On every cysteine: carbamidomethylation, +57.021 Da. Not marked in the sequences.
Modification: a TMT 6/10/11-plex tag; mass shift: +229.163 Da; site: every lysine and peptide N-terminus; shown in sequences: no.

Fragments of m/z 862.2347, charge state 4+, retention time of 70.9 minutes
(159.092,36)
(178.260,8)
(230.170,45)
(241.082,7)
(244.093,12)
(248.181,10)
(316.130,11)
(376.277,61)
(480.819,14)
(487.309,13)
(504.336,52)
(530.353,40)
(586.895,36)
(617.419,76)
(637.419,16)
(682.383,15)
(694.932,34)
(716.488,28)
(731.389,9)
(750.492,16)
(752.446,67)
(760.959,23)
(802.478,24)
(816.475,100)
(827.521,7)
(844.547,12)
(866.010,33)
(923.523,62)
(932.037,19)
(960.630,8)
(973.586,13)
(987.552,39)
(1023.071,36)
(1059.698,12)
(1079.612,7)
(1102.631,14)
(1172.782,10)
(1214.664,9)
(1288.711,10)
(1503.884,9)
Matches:
1) YKPIVLTDDQVDQALWEEQVLQK (high, 99%)
Molecular formula: C149[13C]12H256N33[15N]3O46
Error: -0.5 ppm
Explained intensity: 88%
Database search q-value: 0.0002
Precursor neutral mass: 3444.910 Da
Order taken from the database: Y1-K2, P3-I4
Marked peaks: imm. W 159.092; tag ion 230.170; DQ internal 244.093; WE internal 316.130; y1 376.277; b4^2 480.819; y2-NH3 487.309; y2 504.336; b5^2 530.353; b6^2 586.895; y3 617.419; b7^2 637.419; b8^2 694.932; y4 716.488; b2 750.492; b9^2 752.446; b10^2 816.475; y5-NH3 827.521; y5 844.547; b11^2 866.010; b12^2 923.523; b4 960.630; y6 973.586; b13^2 987.552; b14^2 1023.071; b5 1059.698; b15^2 1079.612; y7 1102.631; b6 1172.782; y8 1288.711; b9 1503.884

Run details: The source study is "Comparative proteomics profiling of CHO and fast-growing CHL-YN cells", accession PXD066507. The sample originates from Cricetulus griseus. Recorded for this sample: tmt channels: CHO-K1-IgG cells, CHL-YN-IgG cells, lung tissue (triplicates); fraction: 12. Digestion was done with trypsin. Mass spectrometer: Orbitrap Fusion Lumos. Fragmentation method: HCD.